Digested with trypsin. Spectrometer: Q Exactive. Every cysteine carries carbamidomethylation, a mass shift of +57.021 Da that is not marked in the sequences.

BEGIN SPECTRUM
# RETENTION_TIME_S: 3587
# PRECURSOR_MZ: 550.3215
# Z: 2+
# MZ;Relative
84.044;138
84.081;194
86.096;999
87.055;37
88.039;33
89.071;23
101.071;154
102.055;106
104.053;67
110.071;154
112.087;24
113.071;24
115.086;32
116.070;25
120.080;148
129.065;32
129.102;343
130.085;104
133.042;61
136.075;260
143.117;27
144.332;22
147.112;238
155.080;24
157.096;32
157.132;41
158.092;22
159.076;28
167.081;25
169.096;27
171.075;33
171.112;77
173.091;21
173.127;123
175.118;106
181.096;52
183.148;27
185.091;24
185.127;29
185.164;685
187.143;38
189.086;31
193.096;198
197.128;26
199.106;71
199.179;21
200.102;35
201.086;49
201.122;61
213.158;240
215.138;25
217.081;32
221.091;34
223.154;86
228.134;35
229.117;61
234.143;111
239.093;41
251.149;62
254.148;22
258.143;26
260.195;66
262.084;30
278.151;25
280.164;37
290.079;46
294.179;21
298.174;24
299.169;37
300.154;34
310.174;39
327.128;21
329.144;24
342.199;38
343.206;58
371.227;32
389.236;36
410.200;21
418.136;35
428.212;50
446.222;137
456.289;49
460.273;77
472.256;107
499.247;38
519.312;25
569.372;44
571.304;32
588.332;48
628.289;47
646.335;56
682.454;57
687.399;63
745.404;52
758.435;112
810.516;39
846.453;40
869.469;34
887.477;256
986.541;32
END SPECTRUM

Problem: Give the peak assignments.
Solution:
- imm(E-H2O), 84.04
- imm(K-NH3), 84.08
- imm(L/I), 86.10
- imm(Q), 101.07
- imm(E), 102.06
- y1-H2O, 129.10
- y1-NH3, 130.09
- y1, 147.11
- a2, 185.16
- b2, 213.16
- y2, 260.20
- internal-AVQ, 299.17
- internal-VEA, 300.15
- internal-QAE, 329.14
- b3, 342.20
- y3-H2O, 371.23
- y3, 389.24
- internal-EAVQ, 428.21
- y4, 460.27
- y5-NH3, 571.30
- y5, 588.33
- y6, 687.40
- y7, 758.44
- y8-H2O, 869.47
- y8, 887.48
- y9, 986.54

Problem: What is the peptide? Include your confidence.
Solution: LVEAVQAELK, probability 0.99

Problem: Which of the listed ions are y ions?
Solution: y1, y2, y3, y4, y5, y6, y7, y8 and y9.

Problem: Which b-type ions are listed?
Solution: b2 and b3.

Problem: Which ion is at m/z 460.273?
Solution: At m/z 460.273: y4, corresponding to the last 4 residues (AELK), charge 1+.